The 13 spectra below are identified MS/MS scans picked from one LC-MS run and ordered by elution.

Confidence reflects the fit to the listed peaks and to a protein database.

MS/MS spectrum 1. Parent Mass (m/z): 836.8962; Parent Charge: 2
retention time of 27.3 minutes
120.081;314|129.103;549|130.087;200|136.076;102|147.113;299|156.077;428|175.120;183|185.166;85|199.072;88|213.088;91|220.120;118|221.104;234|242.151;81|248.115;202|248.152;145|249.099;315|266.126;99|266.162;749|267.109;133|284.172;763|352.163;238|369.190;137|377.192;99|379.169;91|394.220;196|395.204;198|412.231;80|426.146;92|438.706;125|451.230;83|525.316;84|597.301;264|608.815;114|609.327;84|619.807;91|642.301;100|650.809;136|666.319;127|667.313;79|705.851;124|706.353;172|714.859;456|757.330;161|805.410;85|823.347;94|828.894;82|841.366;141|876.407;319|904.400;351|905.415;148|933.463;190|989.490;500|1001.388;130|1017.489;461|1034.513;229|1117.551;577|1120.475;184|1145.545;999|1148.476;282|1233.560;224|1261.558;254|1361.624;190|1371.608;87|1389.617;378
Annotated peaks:
| m/z | ion |
|---|---|
| 284.172 | y2 |
| 266.162 | y2-18 |
| 129.103 | y1-18 |
| 714.859 | y11(2+) |
| 1389.617 | b11 |
| 120.081 | immonium F |
| 147.113 | y1 |
| 1148.476 | b9 |
| 597.301 | internal PDRVE |
| 1261.558 | b10 |
| 1233.560 | a10 |
| 130.087 | y1-17 |
| 395.204 | y3-17 |
| 394.220 | y3-18 |
| 1361.624 | a11 |
| 1120.475 | a9 |
| 706.353 | y11-17(2+) |
| 757.330 | internal PDRVEC[Carbamidomethyl] |
| 841.366 | b7 |
| 369.190 | internal PDR |
| 705.851 | y11-18(2+) |
| 608.815 | y9(2+) |
| 1371.608 | b11-18 |
| 525.316 | y4 |
| 412.231 | y3 |
Rank 1: EDPDRVEC[Carbamidomethyl]FLQHK
Estimated confidence: 0.99
Chemical formula: C71H109N21O24S
Error: +6.2 ppm
Matched intensity: 46%
From protein: Albumin (ALB, Q6WDN9)
Position in protein: 118-130
Neutral mass: 1671.778 Da

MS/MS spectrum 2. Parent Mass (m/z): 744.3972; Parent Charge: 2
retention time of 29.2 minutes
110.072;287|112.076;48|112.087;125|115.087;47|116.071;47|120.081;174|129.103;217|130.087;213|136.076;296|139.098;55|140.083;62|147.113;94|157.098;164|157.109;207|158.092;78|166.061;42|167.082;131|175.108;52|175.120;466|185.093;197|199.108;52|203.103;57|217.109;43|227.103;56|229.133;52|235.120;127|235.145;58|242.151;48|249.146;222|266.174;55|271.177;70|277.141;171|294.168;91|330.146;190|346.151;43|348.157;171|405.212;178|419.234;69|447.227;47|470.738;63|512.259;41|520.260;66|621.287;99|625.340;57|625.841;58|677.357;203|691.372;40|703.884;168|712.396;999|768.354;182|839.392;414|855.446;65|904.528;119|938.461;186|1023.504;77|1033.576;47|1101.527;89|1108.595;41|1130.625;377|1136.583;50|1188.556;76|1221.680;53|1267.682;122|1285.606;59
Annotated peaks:
| m/z | ion |
|---|---|
| 712.396 | precursor-64(2+) |
| 175.120 | y1 |
| 1130.625 | y10-64 |
| 136.076 | immonium Y |
| 110.072 | immonium H |
| 157.109 | y1-18 |
| 277.141 | b2-17 |
| 112.087 | immonium R-17 |
| 1267.682 | y11-64 |
| 904.528 | y8-64 |
| 294.168 | b2 |
| 158.092 | y1-17 |
| 1023.504 | b9-64 |
| 271.177 | y2-17 |
| 520.260 | b4 |
| 470.738 | b8(2+) |
| 266.174 | a2 |
| 1136.583 | b10-64 |
Rank 1: RHPEYSIGM[Oxidation]LLR
Estimated confidence: 0.90
Chemical formula: C65H106N20O18S
Error: +5.6 ppm
Matched intensity: 43%
From protein: Albumin (ALB, Q6WDN9)
Position in protein: 361-372
Neutral mass: 1486.780 Da

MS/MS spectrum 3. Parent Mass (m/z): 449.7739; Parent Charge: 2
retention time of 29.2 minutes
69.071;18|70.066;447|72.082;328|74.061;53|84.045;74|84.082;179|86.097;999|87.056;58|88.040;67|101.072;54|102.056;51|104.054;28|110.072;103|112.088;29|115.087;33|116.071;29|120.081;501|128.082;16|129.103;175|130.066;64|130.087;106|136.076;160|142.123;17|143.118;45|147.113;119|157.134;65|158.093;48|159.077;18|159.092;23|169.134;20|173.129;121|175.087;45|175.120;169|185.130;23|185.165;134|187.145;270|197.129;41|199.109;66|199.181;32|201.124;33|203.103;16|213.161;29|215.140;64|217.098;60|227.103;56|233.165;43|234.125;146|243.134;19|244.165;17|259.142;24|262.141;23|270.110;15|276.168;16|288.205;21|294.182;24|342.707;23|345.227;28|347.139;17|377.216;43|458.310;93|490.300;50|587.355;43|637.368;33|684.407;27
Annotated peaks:
| m/z | ion |
|---|---|
| 86.097 | immonium L/I |
| 70.066 | immonium P |
| 187.145 | a2 |
| 175.120 | y1 |
| 458.310 | y4 |
| 84.045 | immonium E-18 |
| 199.109 | internal PE-28 |
| 215.140 | b2 |
| 227.103 | internal PE |
| 74.061 | a1 |
| 102.056 | immonium E |
| 158.093 | y1-17 |
| 587.355 | y5 |
| 197.129 | b2-18 |
| 112.088 | immonium R-17 |
| 345.227 | y3 |
| 684.407 | y6 |
| 294.182 | y5(2+) |
| 342.707 | y6(2+) |
| 288.205 | y2 |
| 243.134 | internal EL |
Rank 1: TLPELGIR
Estimated confidence: 0.99
Chemical formula: C40H71N11O12
Error: +5.4 ppm
Matched intensity: 46%
From protein: Serpin family A member 3 (SERPINA3, H0WD53)
Position in protein: 326-333
Neutral mass: 897.533 Da

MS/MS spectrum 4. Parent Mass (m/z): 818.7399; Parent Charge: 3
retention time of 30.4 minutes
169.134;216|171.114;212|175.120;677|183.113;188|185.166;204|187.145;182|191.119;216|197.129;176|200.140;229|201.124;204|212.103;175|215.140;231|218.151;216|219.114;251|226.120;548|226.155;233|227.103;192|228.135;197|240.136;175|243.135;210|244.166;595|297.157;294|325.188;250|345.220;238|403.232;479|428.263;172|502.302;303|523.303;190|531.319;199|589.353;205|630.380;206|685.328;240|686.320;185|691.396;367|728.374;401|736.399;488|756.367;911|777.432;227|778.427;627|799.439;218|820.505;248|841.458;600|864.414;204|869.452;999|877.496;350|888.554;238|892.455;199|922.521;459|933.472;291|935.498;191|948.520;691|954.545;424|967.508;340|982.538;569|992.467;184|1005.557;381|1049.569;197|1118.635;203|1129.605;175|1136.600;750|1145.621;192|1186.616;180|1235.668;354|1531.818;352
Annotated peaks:
| m/z | ion |
|---|---|
| 869.452 | b8 |
| 756.367 | b7 |
| 841.458 | a8 |
| 982.538 | b9 |
| 403.232 | y4 |
| 954.545 | a9 |
| 728.374 | a7 |
| 502.302 | y5 |
| 685.328 | b6 |
| 200.140 | y2-18 |
| 777.432 | y7 |
| 218.151 | y2 |
| 201.124 | y2-17 |
| 892.455 | y8 |
Rank 1: TSRPENAIIYSNSEDFQVGQAK
Estimated confidence: 0.90
Chemical formula: C105H164N30O38
Error: +6.3 ppm
Matched intensity: 29%
From protein: transketolase (TKT, H0UT42)
Position in protein: 441-462
Neutral mass: 2453.198 Da

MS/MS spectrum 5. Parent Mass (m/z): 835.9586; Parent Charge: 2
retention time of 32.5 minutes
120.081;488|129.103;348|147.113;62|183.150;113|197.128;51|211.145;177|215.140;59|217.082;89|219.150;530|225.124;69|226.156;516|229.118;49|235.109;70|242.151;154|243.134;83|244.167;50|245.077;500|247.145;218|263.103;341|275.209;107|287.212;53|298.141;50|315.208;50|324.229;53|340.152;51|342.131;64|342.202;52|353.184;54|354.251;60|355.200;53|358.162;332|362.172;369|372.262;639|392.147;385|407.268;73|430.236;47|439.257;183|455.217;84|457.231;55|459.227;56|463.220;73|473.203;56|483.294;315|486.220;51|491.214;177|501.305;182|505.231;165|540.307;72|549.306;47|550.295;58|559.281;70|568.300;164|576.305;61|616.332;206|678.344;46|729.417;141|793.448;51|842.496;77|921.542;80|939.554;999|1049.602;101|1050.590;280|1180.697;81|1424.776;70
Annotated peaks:
| m/z | ion |
|---|---|
| 939.554 | y8 |
| 372.262 | y3 |
| 219.150 | a2 |
| 226.156 | internal PK |
| 245.077 | internal DE |
| 120.081 | immonium F |
| 392.147 | internal FDE |
| 362.172 | b3 |
| 129.103 | y1-18 |
| 263.103 | internal FD |
| 358.162 | internal DEL |
| 483.294 | y4-18 |
| 1050.590 | y9-17 |
| 247.145 | b2 |
| 616.332 | y5 |
| 439.257 | internal PLID |
| 501.305 | y4 |
| 491.214 | b4 |
| 211.145 | internal PL |
| 505.231 | internal FDEL |
| 568.300 | internal PLIDE |
| 242.151 | internal LQ |
| 729.417 | y6 |
| 183.150 | internal PL-28 |
| 275.209 | y2 |
| 1049.602 | y9-18 |
| 217.082 | internal DE-28 |
| 455.217 | internal IDEP |
| 243.134 | internal EL |
| 1180.697 | y10 |
| 921.542 | y8-18 |
| 842.496 | y7 |
| 463.220 | a4 |
| 235.109 | internal FD-28 |
| 1424.776 | y12 |
| 225.124 | internal EL-18 |
| 342.131 | internal DEP |
| 147.113 | y1 |
| 354.251 | y3-18 |
| 215.140 | internal EL-28 |
| 473.203 | b4-18 |
| 324.229 | internal PLI |
| 355.200 | internal EPK |
| 342.202 | internal LID |
| 486.220 | internal DELQ |
| 340.152 | internal DEL-18 |
| 229.118 | internal ID |
Rank 1: VFDELQPLIDEPKK
Estimated confidence: 0.99
Chemical formula: C77H123N17O24
Error: +6.0 ppm
Matched intensity: 91%
From protein: Albumin (ALB, Q6WDN9)
Position in protein: 397-410
Neutral mass: 1669.903 Da

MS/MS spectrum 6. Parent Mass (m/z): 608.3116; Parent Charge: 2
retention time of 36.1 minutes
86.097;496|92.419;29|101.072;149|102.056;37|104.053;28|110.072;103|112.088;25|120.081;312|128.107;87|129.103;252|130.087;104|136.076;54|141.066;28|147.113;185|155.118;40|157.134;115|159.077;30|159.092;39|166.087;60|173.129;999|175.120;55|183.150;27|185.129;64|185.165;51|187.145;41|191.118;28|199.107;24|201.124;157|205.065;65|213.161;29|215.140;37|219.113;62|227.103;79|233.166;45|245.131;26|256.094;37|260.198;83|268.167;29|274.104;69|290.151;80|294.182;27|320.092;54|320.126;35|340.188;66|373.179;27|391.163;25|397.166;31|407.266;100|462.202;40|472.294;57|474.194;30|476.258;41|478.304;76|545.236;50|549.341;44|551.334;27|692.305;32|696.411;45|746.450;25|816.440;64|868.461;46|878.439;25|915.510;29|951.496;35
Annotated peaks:
| m/z | ion |
|---|---|
| 173.129 | a2 |
| 86.097 | immonium L/I |
| 120.081 | immonium F |
| 129.103 | y1-18 |
| 147.113 | y1 |
| 201.124 | b2 |
| 130.087 | y1-17 |
| 407.266 | y3 |
| 260.198 | y2 |
| 290.151 | internal FAA |
| 478.304 | y4 |
| 205.065 | internal M[Oxidation]G |
| 219.113 | internal FA |
| 320.092 | internal M[Oxidation]GD |
| 868.461 | y8 |
| 696.411 | y6 |
| 549.341 | y5 |
| 951.496 | y9-64 |
| 320.126 | internal GDF |
| 191.118 | internal FA-28 |
| 104.053 | immonium M |
| 391.163 | internal GDFA |
Rank 1: TVM[Oxidation]GDFAAFLK
Estimated confidence: 0.99
Chemical formula: C56H86N12O16S
Error: +6.7 ppm
Matched intensity: 63%
From protein: Albumin (ALB, Q6WDN9)
Position in protein: 570-580
Neutral mass: 1214.609 Da

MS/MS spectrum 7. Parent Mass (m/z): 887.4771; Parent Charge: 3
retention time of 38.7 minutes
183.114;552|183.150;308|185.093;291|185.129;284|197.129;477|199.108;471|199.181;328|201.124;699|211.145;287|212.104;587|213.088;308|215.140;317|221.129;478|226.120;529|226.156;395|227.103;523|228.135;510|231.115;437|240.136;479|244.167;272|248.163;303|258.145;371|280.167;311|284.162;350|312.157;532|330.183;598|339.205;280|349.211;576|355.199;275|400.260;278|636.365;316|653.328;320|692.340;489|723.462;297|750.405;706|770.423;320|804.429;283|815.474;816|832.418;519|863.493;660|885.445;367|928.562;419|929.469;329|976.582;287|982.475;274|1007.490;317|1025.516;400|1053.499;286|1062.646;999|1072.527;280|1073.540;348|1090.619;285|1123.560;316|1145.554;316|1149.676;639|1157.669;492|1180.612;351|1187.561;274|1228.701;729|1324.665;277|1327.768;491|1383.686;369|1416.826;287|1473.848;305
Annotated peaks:
| m/z | ion |
|---|---|
| 750.405 | y7 |
| 201.124 | b2 |
| 863.493 | y8 |
| 349.211 | y3 |
| 183.114 | b2-18 |
| 284.162 | b3-18 |
| 636.365 | y6 |
| 248.163 | y2 |
| 976.582 | y9 |
| 1090.619 | y10 |
Rank 1: ISTPVDINNRDTMLNIINSSITTK
Estimated confidence: 0.90
Chemical formula: C112H194N32O40S
Error: +9.2 ppm
Matched intensity: 18%
From protein: T-complex protein 1 subunit gamma (CCT3, A0A286XU15)
Position in protein: 140-163
Neutral mass: 2659.409 Da

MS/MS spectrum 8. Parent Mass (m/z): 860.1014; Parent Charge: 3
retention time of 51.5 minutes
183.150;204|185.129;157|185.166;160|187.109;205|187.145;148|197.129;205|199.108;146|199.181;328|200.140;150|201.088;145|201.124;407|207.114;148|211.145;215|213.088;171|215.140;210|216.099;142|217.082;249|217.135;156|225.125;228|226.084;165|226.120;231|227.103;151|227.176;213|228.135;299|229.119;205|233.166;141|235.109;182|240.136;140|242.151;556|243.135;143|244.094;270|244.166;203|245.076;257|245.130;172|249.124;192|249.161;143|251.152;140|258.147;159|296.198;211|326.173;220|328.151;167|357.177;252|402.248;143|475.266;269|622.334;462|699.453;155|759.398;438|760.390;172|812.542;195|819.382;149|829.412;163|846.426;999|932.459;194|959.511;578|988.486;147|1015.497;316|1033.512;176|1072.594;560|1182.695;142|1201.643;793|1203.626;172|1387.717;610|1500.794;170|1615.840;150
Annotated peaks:
| m/z | ion |
|---|---|
| 846.426 | y7 |
| 1201.643 | y10 |
| 1387.717 | y11 |
| 959.511 | y8 |
| 1072.594 | y9 |
| 242.151 | b2 |
| 622.334 | y5 |
| 759.398 | y6 |
| 475.266 | y4 |
| 357.177 | b3 |
| 225.125 | b2-17 |
| 1500.794 | y12 |
Rank 1: LQDTFSSGQNLWELLSHFAQTR
Estimated confidence: 0.99
Chemical formula: C115H172N32O36
Error: +8.2 ppm
Matched intensity: 38%
From protein: ASPSCR1 tether for SLC2A4, UBX domain containing (ASPSCR1, H0VS36)
Position in protein: 104-125
Neutral mass: 2577.282 Da

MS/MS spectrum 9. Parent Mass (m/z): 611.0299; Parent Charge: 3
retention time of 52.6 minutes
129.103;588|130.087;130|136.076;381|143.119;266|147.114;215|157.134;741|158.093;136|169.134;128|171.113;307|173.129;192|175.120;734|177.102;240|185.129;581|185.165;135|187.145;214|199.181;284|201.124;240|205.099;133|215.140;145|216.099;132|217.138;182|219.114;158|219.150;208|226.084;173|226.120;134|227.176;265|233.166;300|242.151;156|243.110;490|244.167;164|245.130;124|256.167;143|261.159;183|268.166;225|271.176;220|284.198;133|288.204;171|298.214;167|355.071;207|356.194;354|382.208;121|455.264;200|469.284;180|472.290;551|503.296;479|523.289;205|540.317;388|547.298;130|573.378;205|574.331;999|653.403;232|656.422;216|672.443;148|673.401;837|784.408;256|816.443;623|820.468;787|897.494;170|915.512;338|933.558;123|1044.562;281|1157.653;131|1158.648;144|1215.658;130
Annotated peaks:
| m/z | ion |
|---|---|
| 574.331 | y5 |
| 673.401 | y6 |
| 820.468 | y7 |
| 175.120 | y1 |
| 243.110 | b2 |
| 503.296 | y4 |
| 540.317 | b5 |
| 356.194 | b3 |
| 653.403 | b6 |
| 271.176 | y2-17 |
| 523.289 | b5-17 |
| 469.284 | b4 |
| 226.084 | b2-17 |
| 288.204 | y2 |
| 298.214 | internal LLA |
| 1158.648 | b11 |
| 256.167 | internal AIA |
| 158.093 | y1-17 |
| 933.558 | y8 |
Rank 1: NQLLAIASSLFVASQLR
Estimated confidence: 0.90
Chemical formula: C82H139N23O24
Error: +17.2 ppm
Matched intensity: 39%
From protein: Propionyl-CoA carboxylase alpha chain, mitochondrial (PCCA, H0VIT3)
Position in protein: 523-539
Neutral mass: 1830.068 Da

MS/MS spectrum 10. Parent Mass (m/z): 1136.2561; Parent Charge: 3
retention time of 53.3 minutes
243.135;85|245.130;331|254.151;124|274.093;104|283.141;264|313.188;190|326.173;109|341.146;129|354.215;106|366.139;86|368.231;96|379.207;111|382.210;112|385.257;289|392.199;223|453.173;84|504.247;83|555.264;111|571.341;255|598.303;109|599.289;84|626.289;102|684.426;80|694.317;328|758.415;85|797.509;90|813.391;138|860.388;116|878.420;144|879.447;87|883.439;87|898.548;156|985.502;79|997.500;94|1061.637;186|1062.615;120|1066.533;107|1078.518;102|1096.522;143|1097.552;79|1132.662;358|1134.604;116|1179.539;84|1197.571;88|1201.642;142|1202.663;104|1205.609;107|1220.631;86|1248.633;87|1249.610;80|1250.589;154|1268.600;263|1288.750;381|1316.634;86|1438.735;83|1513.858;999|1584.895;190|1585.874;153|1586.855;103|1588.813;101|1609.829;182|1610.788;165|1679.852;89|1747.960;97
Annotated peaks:
| m/z | ion |
|---|---|
| 1513.858 | y13 |
| 1288.750 | y11 |
| 1132.662 | y9 |
| 245.130 | internal PF |
| 694.317 | b6 |
| 385.257 | y3 |
| 283.141 | b5(2+) |
| 1268.600 | b12 |
| 571.341 | y4 |
| 392.199 | internal PFF |
| 1584.895 | y14 |
| 1061.637 | y8 |
| 898.548 | y7 |
| 1250.589 | b12-18 |
| 878.420 | b8 |
| 1096.522 | b10 |
| 860.388 | b8-18 |
| 382.210 | internal PQGV |
| 555.264 | internal PFFY |
| 379.207 | b3 |
| 626.289 | b12-17(2+) |
| 1078.518 | b10-18 |
| 1747.960 | y15 |
| 368.231 | y3-17 |
| 797.509 | y6 |
| 1197.571 | b11 |
| 453.173 | internal HADE |
| 599.289 | b11(2+) |
| 1179.539 | b11-18 |
| 504.247 | internal PSFAT |
| 684.426 | y5 |
Rank 1: IQHADEPSFATAPFFYAPQGVAYTLLWPLR
Estimated confidence: 0.99
Chemical formula: C164H232N38O42
Error: +8.2 ppm
Matched intensity: 63%
From protein: Tubulin tyrosine ligase like 12 (TTLL12, A0A286XC85)
Position in protein: 196-225
Neutral mass: 3405.746 Da

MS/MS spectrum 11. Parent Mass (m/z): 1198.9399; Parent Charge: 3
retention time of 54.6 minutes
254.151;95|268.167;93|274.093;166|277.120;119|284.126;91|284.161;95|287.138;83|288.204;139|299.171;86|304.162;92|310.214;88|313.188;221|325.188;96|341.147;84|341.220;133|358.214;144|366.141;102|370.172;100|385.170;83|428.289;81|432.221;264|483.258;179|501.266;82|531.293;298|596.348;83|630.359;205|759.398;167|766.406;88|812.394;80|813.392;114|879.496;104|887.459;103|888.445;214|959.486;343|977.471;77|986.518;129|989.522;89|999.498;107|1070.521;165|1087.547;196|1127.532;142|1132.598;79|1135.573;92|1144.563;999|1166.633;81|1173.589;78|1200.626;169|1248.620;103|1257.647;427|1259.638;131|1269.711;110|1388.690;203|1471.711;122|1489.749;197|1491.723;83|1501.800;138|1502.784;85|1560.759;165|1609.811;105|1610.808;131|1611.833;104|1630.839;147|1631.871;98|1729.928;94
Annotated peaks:
| m/z | ion |
|---|---|
| 1144.563 | y10 |
| 1257.647 | y11 |
| 959.486 | y8 |
| 531.293 | y4 |
| 432.221 | y3 |
| 888.445 | y7 |
| 630.359 | y5 |
| 1388.690 | y12 |
| 1489.749 | y13 |
| 1087.547 | y9 |
| 483.258 | b6-18 |
| 759.398 | y6 |
| 1560.759 | y14 |
| 1070.521 | y9-17 |
| 1127.532 | y10-17 |
| 1471.711 | y13-18 |
| 277.120 | internal FE |
| 370.172 | b5-18 |
| 304.162 | y2 |
| 299.171 | internal LAN |
| 287.138 | b4 |
| 596.348 | b7-18 |
| 501.266 | b6 |
Rank 1: ASGATILSTLANLEGEETFEATMLGQAEEVVQER
Estimated confidence: 0.90
Chemical formula: C152H248N40O58S
Error: +15.9 ppm
Matched intensity: 53%
From protein: T-complex protein 1 subunit alpha (TCP1, A0A286XF98)
Position in protein: 322-355
Neutral mass: 3593.798 Da

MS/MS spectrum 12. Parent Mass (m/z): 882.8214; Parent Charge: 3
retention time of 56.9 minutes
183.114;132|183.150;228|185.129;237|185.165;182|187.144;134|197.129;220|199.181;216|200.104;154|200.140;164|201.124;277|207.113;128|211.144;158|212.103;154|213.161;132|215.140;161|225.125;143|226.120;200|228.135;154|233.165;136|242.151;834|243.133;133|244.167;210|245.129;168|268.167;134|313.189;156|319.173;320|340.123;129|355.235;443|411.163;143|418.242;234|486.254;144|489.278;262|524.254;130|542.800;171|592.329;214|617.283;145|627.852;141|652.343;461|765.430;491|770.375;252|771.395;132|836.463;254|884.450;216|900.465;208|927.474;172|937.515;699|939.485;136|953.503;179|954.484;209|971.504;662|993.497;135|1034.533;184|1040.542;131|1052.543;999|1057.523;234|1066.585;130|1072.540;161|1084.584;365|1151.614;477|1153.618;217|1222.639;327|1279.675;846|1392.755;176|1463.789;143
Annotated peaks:
| m/z | ion |
|---|---|
| 1052.543 | y10 |
| 1279.675 | y13 |
| 242.151 | b2 |
| 937.515 | y9 |
| 971.504 | b9 |
| 765.430 | y7 |
| 1151.614 | y11 |
| 652.343 | y6 |
| 355.235 | b3 |
| 1084.584 | b10 |
| 1222.639 | y12 |
| 319.173 | y3 |
| 489.278 | y5 |
| 836.463 | y8 |
| 185.129 | internal AL |
| 418.242 | y4 |
| 197.129 | internal LT-18 |
| 954.484 | b9-17 |
| 900.465 | b8 |
| 1034.533 | y10-18 |
| 185.165 | internal LV-28 |
| 953.503 | b9-18 |
| 1392.755 | y14 |
| 245.129 | y2-17 |
| 215.140 | internal LT |
| 313.189 | internal ALGA |
| 228.135 | internal GAV |
| 225.125 | b2-17 |
| 1463.789 | y15 |
| 187.144 | internal LT-28 |
| 213.161 | internal LV |
| 1066.585 | b10-18 |
Rank 1: LQLLTDSEALVALGAVDTALYAVGSR
Estimated confidence: 0.99
Chemical formula: C117H196N30O39
Error: +5.6 ppm
Matched intensity: 66%
From protein: Complement C4 (C4, P19069)
Position in protein: 588-613
Neutral mass: 2645.442 Da

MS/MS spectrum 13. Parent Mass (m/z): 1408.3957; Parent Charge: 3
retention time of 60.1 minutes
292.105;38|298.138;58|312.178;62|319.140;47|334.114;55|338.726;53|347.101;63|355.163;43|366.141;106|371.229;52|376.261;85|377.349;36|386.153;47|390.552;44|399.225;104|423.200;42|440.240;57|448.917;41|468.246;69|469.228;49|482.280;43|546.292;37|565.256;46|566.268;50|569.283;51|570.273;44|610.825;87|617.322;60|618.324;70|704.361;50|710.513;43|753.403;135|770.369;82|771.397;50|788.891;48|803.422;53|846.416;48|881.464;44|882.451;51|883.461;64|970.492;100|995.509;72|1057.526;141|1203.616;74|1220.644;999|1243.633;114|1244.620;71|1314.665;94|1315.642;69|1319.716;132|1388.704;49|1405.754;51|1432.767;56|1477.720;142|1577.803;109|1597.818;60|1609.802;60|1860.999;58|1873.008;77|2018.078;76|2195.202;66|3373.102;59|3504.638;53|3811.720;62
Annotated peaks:
| m/z | ion |
|---|---|
| 1220.644 | y11 |
| 1057.526 | y20-17(2+) |
| 753.403 | y6 |
| 1319.716 | y12 |
| 399.225 | internal PSTL |
| 610.825 | y11(2+) |
| 1873.008 | y17 |
| 1203.616 | y11-17 |
| 995.509 | y8 |
| 468.246 | internal PGALE |
| 347.101 | internal EGC[Carbamidomethyl] |
| 312.178 | y2 |
| 298.138 | b3-18 |
| 440.240 | y3 |
| 1432.767 | y13 |
| 371.229 | internal VASI |
| 569.283 | y4 |
| 882.451 | y7 |
| 546.292 | internal PSTLF |
Rank 1: EVSPSTLFAVASILEGC[Carbamidomethyl]AFLNGSPQNTLVPGALELAEQHR
Estimated confidence: 0.90
Chemical formula: C186H296N50O60S
Error: +6.7 ppm
Matched intensity: 46%
From protein: Inositol-3-phosphate synthase 1 (ISYNA1, H0W4J0)
Position in protein: 257-296
Neutral mass: 4222.165 Da

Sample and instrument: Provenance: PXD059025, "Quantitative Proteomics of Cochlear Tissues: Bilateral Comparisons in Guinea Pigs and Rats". Species listed for the study: Rattus norvegicus and Cavia porcellus. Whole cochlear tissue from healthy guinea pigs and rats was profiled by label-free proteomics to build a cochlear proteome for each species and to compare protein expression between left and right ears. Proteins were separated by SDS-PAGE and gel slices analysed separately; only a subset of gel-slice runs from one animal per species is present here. Digestion of the proteins employed trypsin. The mass spectrometer used was Q Exactive, with HCD as the fragmentation method.